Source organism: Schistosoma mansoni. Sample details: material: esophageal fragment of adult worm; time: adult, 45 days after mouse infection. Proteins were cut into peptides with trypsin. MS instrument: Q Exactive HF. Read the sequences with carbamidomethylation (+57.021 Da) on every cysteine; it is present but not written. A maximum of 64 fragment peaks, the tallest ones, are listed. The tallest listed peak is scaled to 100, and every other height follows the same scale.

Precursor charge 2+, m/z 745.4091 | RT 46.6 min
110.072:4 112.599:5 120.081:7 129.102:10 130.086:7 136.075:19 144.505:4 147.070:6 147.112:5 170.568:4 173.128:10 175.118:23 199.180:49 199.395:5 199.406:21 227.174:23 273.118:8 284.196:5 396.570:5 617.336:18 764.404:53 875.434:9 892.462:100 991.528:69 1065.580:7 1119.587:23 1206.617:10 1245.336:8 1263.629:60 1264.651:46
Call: ILGSQVQFSQQVR
Confidence in the match: 99%
Mods: none | Elemental formula: C65H108N20O20 | Calculated monoisotopic mass: 1488.8049 Da | Precursor error: -0.8 ppm | Bond coverage: 8 of 12
Identified fragments: immonium F = 120.081 | y1 = 175.118 | a2 = 199.180 | b2 = 227.174 | int GSQ = 273.118 | b3 = 284.196 | y5 = 617.336 | y6 = 764.404 | y7-NH3 = 875.434 | y7 = 892.462 | y8 = 991.528 | y9 = 1119.587 | y10 = 1206.617 | y11 = 1263.629